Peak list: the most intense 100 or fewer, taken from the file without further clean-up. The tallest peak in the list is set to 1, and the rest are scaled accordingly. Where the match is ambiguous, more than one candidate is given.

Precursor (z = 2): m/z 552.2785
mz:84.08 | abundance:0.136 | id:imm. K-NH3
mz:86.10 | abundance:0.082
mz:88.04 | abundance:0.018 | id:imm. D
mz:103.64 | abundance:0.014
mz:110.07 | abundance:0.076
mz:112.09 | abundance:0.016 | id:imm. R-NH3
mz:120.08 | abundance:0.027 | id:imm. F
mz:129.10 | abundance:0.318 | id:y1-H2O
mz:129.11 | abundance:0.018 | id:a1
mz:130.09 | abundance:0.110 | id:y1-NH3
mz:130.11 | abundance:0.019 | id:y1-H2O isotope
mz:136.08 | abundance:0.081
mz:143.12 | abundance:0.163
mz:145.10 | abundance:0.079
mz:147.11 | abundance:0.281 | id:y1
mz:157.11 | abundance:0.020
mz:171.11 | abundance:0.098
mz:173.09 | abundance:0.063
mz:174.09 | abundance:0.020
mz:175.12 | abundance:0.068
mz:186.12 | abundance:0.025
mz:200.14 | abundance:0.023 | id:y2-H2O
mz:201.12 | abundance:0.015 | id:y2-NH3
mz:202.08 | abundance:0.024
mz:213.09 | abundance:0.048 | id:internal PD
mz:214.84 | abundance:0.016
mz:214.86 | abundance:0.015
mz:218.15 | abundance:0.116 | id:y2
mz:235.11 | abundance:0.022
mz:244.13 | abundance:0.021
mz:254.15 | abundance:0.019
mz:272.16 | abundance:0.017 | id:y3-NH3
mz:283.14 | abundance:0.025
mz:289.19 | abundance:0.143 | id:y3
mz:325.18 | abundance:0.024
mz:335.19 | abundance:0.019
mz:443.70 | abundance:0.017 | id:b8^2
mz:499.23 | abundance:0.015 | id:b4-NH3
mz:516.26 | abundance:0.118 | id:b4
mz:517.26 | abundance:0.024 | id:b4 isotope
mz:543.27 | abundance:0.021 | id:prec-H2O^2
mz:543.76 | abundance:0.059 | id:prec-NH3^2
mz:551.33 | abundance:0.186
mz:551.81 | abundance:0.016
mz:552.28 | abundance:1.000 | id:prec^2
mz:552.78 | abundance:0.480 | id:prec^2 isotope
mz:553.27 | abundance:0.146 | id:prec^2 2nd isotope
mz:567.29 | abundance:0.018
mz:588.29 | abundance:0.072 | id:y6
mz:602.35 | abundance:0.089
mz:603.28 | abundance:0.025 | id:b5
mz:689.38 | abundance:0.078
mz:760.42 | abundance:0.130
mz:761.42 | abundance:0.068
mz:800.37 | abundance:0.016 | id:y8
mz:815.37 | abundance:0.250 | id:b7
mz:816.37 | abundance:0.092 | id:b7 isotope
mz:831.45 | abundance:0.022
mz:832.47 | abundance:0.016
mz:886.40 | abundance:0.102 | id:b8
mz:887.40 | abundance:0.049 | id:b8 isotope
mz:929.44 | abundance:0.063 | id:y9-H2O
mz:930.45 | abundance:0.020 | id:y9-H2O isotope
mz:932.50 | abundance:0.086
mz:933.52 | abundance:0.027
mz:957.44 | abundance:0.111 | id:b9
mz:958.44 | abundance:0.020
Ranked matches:
1) RFPDSPDAAK | very strong, 99%
Formula: C48H74N14O16
Monoisotopic mass: 1102.5407 Da
Mass error: +1.6 ppm
Explained intensity: 70%
Backbone bonds with an ion: 6 of 9
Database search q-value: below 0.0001
Protein match: pseudouridine 5'-phosphatase (100113625, A0A7M7GDA1)
Protein positions: 163-172
Protein's organism: Nasonia vitripennis
Precursor neutral mass: 1102.542 Da

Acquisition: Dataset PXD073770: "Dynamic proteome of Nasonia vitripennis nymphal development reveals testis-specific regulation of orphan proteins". In terms of species, the sample is from Nasonia vitripennis. Digested with trypsin. Instrument = Q Exactive HF.